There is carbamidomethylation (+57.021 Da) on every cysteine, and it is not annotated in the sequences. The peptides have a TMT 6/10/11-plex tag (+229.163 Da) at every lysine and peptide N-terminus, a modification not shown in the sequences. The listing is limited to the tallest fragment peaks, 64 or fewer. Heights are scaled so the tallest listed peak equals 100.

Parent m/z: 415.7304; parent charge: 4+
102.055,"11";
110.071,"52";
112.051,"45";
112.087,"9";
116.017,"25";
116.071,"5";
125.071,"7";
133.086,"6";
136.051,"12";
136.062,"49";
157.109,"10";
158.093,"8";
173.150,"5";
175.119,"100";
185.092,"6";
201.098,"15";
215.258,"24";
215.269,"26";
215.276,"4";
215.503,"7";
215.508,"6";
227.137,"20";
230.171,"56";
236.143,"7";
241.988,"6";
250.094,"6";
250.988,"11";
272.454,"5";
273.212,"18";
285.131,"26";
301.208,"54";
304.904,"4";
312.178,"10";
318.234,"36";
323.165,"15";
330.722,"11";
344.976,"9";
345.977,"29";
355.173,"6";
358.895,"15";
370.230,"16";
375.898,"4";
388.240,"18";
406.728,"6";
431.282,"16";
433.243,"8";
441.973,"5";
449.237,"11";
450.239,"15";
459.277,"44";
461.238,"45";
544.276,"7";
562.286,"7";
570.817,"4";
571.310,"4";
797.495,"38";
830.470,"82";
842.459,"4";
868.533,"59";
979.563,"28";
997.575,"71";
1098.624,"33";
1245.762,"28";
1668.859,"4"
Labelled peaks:
  175.119 y1
  330.722 y3 2+
  797.495 y4
  868.533 y5
  997.575 y6
  1098.624 y7
  301.208 b1
  461.238 b2
  562.286 b3
  157.109 y1-H2O
  158.093 y1-NH3
  979.563 y6-H2O
  544.276 b3-H2O
  273.212 a1
  433.243 a2
  102.055 imm. E
  110.071 imm. H
  112.087 imm. R-NH3
  230.171 intact tag
Peptide candidates:
1) ACTTEAHKQR [99%]
Elemental formula: C63[13C]8H120N20[15N]2O21S | Share of listed intensity explained: 47% | Organism: Homo sapiens

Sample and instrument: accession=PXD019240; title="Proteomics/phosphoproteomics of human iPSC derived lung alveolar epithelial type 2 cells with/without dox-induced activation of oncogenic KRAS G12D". Organism: Homo sapiens. Conditions of this sample: strain: iPSC line with NKX2-1 GFP and SFTPC tdTomato reporters; material: iPSC-derived alveolar epithelial type 2 cells; genotype: doxycycline-inducible KRAS G12D in AAVS1; extract: whole proteome; tmt mix: doxycycline vs vehicle. The proteins underwent trypsin digestion. MS instrument: Q Exactive HF-X. Multiply charged fragments may be listed at their singly charged m/z, since the data were charge-deconvoluted.